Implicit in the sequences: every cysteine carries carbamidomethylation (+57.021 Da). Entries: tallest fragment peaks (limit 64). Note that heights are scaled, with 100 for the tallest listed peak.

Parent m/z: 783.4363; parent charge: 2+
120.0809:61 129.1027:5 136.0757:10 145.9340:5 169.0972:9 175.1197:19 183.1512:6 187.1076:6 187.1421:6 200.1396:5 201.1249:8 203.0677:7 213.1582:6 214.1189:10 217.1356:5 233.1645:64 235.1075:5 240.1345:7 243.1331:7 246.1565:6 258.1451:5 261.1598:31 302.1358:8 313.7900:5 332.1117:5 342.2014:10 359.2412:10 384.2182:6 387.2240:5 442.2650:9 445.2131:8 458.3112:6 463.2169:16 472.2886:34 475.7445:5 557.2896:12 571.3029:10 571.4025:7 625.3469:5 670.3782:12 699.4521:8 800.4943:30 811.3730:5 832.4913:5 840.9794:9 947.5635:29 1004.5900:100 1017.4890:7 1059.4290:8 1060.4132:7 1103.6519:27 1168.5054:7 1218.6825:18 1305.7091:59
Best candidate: FLSDVGFTQIVLAR
Confidence in the match: near certain
Calculated monoisotopic mass: 1564.8613 Da
Precursor mass error: -2.1 ppm
Matched intensity: 69%
Bond coverage: 12 of 13
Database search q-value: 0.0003
Protein match: 23S rRNA 5-hydroxycytidine C2501 synthase (rlhA, P76104)
Position in protein: 129-142
Species: Escherichia coli
Neutral mass: 1564.858 Da
Identified fragments:
120.0809 61 imm(F)
129.1027 5 none
136.0757 10 none
145.9340 5 none
169.0972 9 none
175.1197 19 y(1)
183.1512 6 none
187.1076 6 none
187.1421 6 none
200.1396 5 none
201.1249 8 int. LS
203.0677 7 int. SD
213.1582 6 int. IV
214.1189 10 none
217.1356 5 none
233.1645 64 a(2)
235.1075 5 none
240.1345 7 none
243.1331 7 none
246.1565 6 y(2)
258.1451 5 none
261.1598 31 b(2)
302.1358 8 int. SDV
313.7900 5 none
332.1117 5 none
342.2014 10 none
359.2412 10 y(3)
384.2182 6 none
387.2240 5 none
442.2650 9 int. TQIV
445.2131 8 b(4)-H2O
458.3112 6 y(4)
463.2169 16 b(4)
472.2886 34 none
475.7445 5 none
557.2896 12 none
571.3029 10 none
571.4025 7 y(5)
625.3469 5 none
670.3782 12 none
699.4521 8 y(6)
800.4943 30 y(7)
811.3730 5 none
832.4913 5 none
840.9794 9 none
947.5635 29 y(8)
1004.5900 100 y(9)
1017.4890 7 none
1059.4290 8 none
1060.4132 7 none
1103.6519 27 y(10)
1168.5054 7 none
1218.6825 18 y(11)
1305.7091 59 y(12)

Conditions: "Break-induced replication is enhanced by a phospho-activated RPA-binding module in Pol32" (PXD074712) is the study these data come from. The study's record names Escherichia coli and Saccharomyces cerevisiae. The study asks whether the Pol32 subunit of DNA polymerase delta contains a phosphorylation-regulated RPA-binding module that promotes break-induced replication. Recombinant Trx-Pol32 RBM fusion protein, expressed in E. coli, was phosphorylated in vitro by different TAP-tagged yeast kinases. Phosphorylation sites were then mapped by mass spectrometry. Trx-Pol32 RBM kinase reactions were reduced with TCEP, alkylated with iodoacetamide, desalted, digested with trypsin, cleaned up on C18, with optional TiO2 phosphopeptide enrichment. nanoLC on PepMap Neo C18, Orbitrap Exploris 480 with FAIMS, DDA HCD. Sample details: material: recombinant Trx-Pol32 RBM (aa 248-264) fusion protein expressed in E. coli; treatment: in vitro kinase reaction with TAP-tagged Cdc7. The enzyme used for digestion was trypsin. Tandem mass spectra were obtained on Orbitrap Exploris 480 by means of HCD fragmentation.